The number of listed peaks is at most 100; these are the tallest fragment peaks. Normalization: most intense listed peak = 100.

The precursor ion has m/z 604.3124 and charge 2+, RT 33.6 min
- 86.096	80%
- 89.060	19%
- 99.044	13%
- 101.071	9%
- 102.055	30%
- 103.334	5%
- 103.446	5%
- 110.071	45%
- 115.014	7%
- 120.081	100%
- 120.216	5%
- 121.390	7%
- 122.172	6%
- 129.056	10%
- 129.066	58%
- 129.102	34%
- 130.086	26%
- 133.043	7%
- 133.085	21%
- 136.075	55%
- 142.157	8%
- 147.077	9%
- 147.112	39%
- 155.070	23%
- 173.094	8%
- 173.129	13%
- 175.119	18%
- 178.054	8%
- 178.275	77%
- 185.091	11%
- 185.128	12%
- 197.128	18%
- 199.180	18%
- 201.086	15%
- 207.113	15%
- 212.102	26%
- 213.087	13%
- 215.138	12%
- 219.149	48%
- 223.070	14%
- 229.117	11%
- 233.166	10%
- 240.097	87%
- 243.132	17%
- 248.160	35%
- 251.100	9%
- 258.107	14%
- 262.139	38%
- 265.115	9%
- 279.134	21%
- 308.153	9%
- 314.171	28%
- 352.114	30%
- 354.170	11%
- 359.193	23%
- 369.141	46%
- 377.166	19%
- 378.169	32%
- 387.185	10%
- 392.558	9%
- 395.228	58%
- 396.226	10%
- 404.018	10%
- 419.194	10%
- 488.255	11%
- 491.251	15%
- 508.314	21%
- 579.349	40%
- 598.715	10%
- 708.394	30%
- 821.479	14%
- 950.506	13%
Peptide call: EQELEALFTK
Match confidence: secure
Molecular formula: C54H86N12O19
Calculated mass: 1206.6132 Da
Explained intensity: 42%
Backbone bonds with an ion: 8 of 9
Peptide ends: one end was not made by the enzyme
Order not fixed by the main ion series: E1-Q2
Annotated peaks: {"147.11": "y1+", "248.16": "y2+", "395.23": "y3+", "508.31": "y4+", "579.35": "y5+", "708.39": "y6+", "821.48": "y7+", "950.51": "y8+", "258.11": "b2+", "129.10": "y1-H2O+", "130.09": "y1-NH3+", "240.10": "b2-H2O+", "369.14": "b3-H2O+", "102.06": "a1+", "314.17": "internal-LEA", "86.10": "imm L/I", "101.07": "imm Q", "120.08": "imm F"}

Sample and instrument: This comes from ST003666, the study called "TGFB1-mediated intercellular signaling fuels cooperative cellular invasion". Taxonomy: Homo sapiens. Digestion: trypsin. Mass spectrometer Thermo Orbitrap Fusion Lumos Tribrid, fragmentation HCD.